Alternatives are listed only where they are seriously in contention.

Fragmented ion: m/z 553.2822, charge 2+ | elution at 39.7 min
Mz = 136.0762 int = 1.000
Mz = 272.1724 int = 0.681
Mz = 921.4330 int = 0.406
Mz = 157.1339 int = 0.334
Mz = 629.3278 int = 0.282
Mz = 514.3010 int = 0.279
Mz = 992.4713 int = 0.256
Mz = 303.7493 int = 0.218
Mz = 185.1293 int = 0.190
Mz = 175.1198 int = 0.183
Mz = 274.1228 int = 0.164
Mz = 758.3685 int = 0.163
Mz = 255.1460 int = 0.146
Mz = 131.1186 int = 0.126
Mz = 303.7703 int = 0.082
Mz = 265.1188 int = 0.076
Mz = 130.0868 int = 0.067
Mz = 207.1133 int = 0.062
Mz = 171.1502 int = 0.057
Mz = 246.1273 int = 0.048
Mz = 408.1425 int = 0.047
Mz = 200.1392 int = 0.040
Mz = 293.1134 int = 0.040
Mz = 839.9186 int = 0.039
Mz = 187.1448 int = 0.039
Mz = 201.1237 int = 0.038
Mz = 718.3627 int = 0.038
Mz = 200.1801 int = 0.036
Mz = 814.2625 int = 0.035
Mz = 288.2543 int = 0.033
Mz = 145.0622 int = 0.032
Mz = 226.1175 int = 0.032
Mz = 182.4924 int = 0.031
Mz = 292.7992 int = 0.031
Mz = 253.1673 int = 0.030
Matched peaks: 175.1198 = y1+ +R; 272.1724 = y2+ +P; 514.3010 = y4+ +IE; 629.3278 = y5+ +D; 758.3685 = y6+ +E; 921.4330 = y7+ +Y; 992.4713 = y8+ +A; 185.1293 = b2+ +IA; 255.1460 = y2-NH3+; 157.1339 = a2+; 265.1188 = int(YE-CO); 293.1134 = int(YE); 408.1425 = int(YED); 136.0762 = immonium Y
Best hit: IAYEDIEPR, very high
Formula: C49H76N12O17; Error: +4.3 ppm; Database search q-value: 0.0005; Residues the ladder does not order: I6-E7

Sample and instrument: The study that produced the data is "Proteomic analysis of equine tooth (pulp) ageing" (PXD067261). Material from Equus caballus was analysed. The protease used was trypsin. Note that the instrument was Q Exactive HF.